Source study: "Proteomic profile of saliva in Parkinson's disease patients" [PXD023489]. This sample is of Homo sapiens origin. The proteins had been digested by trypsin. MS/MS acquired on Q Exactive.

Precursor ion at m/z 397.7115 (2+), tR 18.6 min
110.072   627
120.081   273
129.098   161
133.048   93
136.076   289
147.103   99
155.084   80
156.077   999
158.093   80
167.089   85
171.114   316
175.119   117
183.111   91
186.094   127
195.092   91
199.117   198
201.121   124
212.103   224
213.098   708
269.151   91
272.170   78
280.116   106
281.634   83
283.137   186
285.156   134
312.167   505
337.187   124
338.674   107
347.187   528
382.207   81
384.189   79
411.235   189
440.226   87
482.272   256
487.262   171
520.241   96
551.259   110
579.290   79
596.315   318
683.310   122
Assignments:
| m/z | ion |
|---|---|
| 110.072 | imm H |
| 156.077 | y1 |
| 171.114 | a2 |
| 212.103 | internal PN |
| 213.098 | y2 |
| 285.156 | a3 |
| 312.167 | y3 |
| 338.674 | y7-NH3^2 |
| 347.187 | y7^2 |
| 382.207 | internal PNAV |
| 384.189 | b4 |
| 411.235 | y4 |
| 482.272 | y5 |
| 579.290 | y6-NH3 |
| 596.315 | y6 |
Peptide: TPNAVVGH, probability 0.99
Modifications: none; Theoretical neutral mass: 793.4083 Da; Error: +0.2 ppm; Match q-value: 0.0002; Source protein: Cysteine-rich secretory protein 3 (CRISP3, P54108); Residues: 131-138; Organism: Homo sapiens; Precursor neutral mass: 793.408 Da; Cleavage: one end was not made by the enzyme